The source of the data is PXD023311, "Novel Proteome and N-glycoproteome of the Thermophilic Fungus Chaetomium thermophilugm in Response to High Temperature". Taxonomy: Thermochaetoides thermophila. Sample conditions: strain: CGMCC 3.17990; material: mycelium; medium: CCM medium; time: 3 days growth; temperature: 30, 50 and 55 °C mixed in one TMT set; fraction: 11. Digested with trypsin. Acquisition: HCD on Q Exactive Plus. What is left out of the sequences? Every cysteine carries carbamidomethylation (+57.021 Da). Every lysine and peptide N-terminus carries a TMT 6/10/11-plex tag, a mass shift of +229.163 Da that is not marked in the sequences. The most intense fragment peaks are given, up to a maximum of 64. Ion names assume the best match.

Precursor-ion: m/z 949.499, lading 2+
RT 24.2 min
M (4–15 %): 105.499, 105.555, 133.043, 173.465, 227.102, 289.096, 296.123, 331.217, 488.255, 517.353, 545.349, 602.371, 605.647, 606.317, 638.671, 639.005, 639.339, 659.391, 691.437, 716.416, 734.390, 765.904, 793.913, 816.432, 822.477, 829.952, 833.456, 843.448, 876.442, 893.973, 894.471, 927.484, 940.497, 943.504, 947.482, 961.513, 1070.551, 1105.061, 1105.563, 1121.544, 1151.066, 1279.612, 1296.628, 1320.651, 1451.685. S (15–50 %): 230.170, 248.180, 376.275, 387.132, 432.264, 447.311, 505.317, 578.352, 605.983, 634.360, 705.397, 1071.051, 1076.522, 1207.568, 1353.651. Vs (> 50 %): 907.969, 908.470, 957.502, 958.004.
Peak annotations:
133.043	imm. C(cam)
230.170	whole tag
289.096	internal-GCA
331.217	b1
376.275	y1
432.264	b2
447.311	y2
517.353	a3
545.349	b3
578.352	y3
602.371	b4
659.391	b5
691.437	y4
716.416	b6
822.477	y5
876.442	b7
940.497	parent-H2O(2+)
947.482	b8
1076.522	b9
1207.568	b10
1279.612	y10-NH3
1296.628	y10
1320.651	b11
1353.651	y11
1451.685	b12
What it could be:
#1 TTLGGGCAEMIMAK 0.99
Monoisotopic mass: 1896.9877 Da
Explained intensity: 34%
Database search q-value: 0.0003
Protein: T-complex protein 1 subunit beta (CTHT_0000220, G0RXS5)
Location: 403-416